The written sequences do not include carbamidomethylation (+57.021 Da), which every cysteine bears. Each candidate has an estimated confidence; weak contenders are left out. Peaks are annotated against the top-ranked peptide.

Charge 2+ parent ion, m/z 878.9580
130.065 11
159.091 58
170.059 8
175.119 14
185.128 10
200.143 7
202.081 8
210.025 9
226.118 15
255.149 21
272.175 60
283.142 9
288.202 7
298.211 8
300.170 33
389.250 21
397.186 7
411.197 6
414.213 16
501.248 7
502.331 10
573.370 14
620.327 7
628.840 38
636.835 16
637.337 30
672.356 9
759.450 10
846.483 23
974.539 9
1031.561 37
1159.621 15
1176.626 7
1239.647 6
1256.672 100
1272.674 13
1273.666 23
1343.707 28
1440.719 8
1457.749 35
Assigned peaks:
y1 +R	175.119
y2 +L	288.202
y3 +T	389.250
y4 +L	502.331
y5 +A	573.370
y6 +W	759.450
y7 +S	846.483
y8 +Q	974.539
y9 +G	1031.561
y10 +Q	1159.621
y11 +P	1256.672
y11 2+	628.840
y12 +S	1343.707
y12 2+	672.356
y13 +N	1457.749
b2 +WL	300.170
b3 +N	414.213
b4 +S	501.248
y11-NH3	1239.647
y11-NH3 2+	620.327
y13-NH3	1440.719
b3-NH3	397.186
a2	272.175
internal AL	185.128
internal NS	202.081
internal PQ	226.118
internal PQG	283.142
internal PQGQ	411.197
W immonium	159.091
Proposed peptide: WLNSPQGQSWALTLR
ID confidence: near certain
Precursor error: -2.4 ppm | Share of listed intensity explained: 80% | Cleavages seen: 13 of 14 | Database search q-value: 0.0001 | Measured neutral mass: 1755.901 Da

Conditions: The study's record names Leishmania tarentolae and Trypanosoma cruzi cruzi. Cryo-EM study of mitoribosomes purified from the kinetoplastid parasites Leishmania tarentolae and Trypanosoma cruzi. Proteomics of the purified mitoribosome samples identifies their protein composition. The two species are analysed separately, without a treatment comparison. Digestion: trypsin. Run on Q Exactive.